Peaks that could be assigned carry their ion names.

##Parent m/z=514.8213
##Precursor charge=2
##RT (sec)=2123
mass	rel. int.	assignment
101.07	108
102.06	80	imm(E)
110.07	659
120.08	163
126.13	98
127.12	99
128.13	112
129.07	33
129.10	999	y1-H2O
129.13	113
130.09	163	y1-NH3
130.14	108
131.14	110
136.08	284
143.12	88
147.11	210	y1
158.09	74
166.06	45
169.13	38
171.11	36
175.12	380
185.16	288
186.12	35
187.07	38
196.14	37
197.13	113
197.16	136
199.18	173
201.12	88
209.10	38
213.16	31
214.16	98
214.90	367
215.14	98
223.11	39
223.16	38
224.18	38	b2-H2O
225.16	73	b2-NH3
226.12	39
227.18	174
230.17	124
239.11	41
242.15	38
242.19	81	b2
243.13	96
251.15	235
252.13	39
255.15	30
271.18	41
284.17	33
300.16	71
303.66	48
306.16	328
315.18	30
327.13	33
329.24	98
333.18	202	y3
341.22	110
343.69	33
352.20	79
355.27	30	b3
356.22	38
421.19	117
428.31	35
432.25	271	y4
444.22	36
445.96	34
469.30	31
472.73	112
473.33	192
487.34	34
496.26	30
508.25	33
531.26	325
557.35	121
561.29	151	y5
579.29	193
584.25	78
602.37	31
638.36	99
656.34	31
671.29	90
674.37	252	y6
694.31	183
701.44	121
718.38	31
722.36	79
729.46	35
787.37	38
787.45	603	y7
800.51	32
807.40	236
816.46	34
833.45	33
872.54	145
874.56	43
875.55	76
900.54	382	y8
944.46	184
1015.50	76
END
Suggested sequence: KLILEVGEK (near certain, 99%)
Modified residues: none
Theoretical neutral mass: 1027.6277 Da
Error: +0.3 ppm
Matched intensity: 28%
Backbone bonds with an ion: 7 of 8
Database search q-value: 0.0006
Organism: Homo sapiens
Observed mass: 1027.628 Da
Stretches of unproven order: G7-E8

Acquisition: Antibody cross-linked to CNBr-activated Sepharose 4B, pull-down from membrane or nuclear extracts; target band excised from Coomassie-stained SDS-PAGE, in-gel digested; LC-MS/MS on Q Exactive or LTQ Orbitrap Velos. The sample: material: SDS-PAGE gel band of immunoprecipitate; treatment: immunoprecipitation with monoclonal antibody; extract: antibody pull-down, in-gel digest. Protease: trypsin. Peptides were fragmented with HCD.